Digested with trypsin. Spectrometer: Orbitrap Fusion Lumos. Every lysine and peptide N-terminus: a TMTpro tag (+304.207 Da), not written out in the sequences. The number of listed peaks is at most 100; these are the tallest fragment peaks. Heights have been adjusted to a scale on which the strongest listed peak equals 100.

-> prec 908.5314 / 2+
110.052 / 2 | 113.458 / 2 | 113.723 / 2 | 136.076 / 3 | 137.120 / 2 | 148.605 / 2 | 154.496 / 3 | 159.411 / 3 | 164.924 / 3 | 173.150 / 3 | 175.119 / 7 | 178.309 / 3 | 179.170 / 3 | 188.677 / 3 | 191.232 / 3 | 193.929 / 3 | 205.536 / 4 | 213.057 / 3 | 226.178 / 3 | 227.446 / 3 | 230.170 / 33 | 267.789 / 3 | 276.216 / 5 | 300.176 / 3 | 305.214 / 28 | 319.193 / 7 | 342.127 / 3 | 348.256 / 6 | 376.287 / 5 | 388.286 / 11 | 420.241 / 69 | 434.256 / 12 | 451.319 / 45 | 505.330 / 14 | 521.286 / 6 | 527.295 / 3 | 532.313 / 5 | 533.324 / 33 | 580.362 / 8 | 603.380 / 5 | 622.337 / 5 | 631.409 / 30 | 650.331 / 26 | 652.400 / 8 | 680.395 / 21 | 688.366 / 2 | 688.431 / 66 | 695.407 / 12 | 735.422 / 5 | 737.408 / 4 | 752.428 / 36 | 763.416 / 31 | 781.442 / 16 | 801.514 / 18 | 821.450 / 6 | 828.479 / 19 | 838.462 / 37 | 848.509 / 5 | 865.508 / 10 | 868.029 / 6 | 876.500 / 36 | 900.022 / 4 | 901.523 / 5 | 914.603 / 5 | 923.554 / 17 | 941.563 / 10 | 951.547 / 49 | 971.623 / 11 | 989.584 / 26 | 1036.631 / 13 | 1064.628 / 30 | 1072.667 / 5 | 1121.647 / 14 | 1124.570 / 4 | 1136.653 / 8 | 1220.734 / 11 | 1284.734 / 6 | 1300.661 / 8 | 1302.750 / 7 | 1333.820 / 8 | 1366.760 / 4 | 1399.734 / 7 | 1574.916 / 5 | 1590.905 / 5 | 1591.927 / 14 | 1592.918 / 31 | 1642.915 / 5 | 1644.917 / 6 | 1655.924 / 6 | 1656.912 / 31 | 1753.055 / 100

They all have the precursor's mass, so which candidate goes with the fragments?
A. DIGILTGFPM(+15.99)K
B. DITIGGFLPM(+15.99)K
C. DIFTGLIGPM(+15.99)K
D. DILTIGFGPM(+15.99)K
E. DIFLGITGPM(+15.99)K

Answer C: DIFTGLIGPM(+15.99)K.

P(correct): 99%
Assigned peaks: y1 (451.319), y3 (695.407), y4 (752.428), y5 (865.508), y8 (1136.653), b1 (420.241), b2 (533.324), b3 (680.395), b4 (781.442), b5 (838.462), b6 (951.547), b7 (1064.628), b8 (1121.647), y3-CH4SO (631.409), y4-CH4SO (688.431), y5-CH4SO (801.514), y6-CH4SO (914.603), y7-CH4SO (971.623), y8-CH4SO (1072.667), a2 (505.330), a3 (652.400), a6 (923.554), a7 (1036.631), precursor-NH3(2+) (900.022), tag ion (305.214)